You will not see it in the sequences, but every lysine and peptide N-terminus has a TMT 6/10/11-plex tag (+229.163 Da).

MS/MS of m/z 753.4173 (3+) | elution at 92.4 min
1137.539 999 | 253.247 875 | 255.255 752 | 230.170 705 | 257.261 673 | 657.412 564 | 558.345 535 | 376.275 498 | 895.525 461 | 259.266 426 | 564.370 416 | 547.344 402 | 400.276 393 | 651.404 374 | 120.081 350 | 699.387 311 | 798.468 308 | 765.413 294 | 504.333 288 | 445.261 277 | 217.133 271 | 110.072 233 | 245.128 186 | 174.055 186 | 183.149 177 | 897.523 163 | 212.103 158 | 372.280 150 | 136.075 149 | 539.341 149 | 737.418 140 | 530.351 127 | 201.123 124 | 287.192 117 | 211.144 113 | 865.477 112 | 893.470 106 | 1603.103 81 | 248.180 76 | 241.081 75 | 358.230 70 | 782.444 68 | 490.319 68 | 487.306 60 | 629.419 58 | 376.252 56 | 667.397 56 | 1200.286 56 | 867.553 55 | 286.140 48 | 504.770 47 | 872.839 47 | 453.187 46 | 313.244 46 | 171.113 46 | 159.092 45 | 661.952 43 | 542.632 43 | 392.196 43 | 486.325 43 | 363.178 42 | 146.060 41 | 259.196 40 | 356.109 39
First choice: GIFW(diox)QEDIIPFFQK [very likely]
Modifications: dioxidation on W4
Monoisotopic mass: 2257.2189 Da
Precursor mass error: +4.9 ppm
Intensity explained: 42%
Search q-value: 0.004
Annotated peaks: [(120.081, "F immonium"), (159.092, "W immonium"), (230.170, "intact tag"), (259.196, "a1"), (287.192, "b1"), (372.280, "a2"), (376.275, "y1"), (392.196, "int. PFF"), (400.276, "b2"), (486.325, "y2-H2O"), (487.306, "y2-NH3"), (504.333, "y2"), (547.344, "b3"), (651.404, "y3"), (737.418, "a4"), (765.413, "b4"), (798.468, "y4"), (865.477, "a5"), (893.470, "b5"), (895.525, "y5"), (1137.539, "b7")]

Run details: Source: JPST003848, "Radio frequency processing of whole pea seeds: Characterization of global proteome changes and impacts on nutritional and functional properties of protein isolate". organism=Lathyrus oleraceus subsp. oleraceus. Recorded for this sample: material: seed protein isolate. The digest was prepared with trypsin. The measurements were made on Q Exactive.